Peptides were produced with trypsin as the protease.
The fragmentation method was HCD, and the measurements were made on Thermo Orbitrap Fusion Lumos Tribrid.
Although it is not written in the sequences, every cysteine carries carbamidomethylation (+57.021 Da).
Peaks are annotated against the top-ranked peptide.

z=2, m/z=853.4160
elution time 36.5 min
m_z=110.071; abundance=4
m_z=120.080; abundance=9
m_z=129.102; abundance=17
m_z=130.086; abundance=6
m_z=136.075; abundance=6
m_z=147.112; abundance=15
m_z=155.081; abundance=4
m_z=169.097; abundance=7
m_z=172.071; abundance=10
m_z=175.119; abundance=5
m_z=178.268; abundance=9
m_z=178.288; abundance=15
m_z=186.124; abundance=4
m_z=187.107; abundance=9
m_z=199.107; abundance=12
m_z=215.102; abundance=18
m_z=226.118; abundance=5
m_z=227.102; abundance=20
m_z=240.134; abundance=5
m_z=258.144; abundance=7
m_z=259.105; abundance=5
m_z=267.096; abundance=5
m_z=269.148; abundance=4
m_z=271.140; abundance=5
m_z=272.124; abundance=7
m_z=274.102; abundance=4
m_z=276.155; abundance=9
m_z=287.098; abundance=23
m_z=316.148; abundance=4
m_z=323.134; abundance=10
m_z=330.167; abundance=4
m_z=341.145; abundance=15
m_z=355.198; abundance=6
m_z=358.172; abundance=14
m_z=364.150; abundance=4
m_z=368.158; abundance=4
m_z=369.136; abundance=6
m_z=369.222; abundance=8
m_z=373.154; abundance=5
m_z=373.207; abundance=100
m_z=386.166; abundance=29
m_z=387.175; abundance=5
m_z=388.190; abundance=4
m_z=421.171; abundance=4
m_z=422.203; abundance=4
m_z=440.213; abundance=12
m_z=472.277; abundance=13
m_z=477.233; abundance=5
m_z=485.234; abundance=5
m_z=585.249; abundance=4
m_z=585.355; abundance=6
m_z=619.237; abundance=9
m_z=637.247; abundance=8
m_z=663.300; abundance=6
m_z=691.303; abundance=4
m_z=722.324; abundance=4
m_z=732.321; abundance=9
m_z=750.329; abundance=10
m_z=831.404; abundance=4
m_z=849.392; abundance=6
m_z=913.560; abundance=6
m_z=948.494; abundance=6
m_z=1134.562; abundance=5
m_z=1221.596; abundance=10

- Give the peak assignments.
  120.080 is imm. F, 129.102 is y1-H2O, 130.086 is y1-NH3, 147.112 is y1, 172.071 is internal-GN, 187.107 is a2, 199.107 is internal-PE-CO, 215.102 is b2, 227.102 is internal-PE, 258.144 is y2-H2O, 271.140 is internal-GNV, 272.124 is b3, 274.102 is internal-SGE, 276.155 is y2, 287.098 is internal-DGN, 330.167 is internal-TDL, 355.198 is y3-H2O, 358.172 is a4, 364.150 is internal-FTD, 368.158 is b4-H2O, 369.136 is b4-NH3, 373.207 is y3, 386.166 is b4, 421.171 is internal-SGEF, 472.277 is y4, 477.233 is internal-FTDL, 485.234 is b5, 585.355 is y5, 948.494 is y8, 1134.562 is y10, 1221.596 is y11

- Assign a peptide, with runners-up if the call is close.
  VDGNVSGEFTDLVPEK
Reliability: very high

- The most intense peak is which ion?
  m/z 373.207, ion y3, the last 3 residues (PEK), charge 1+.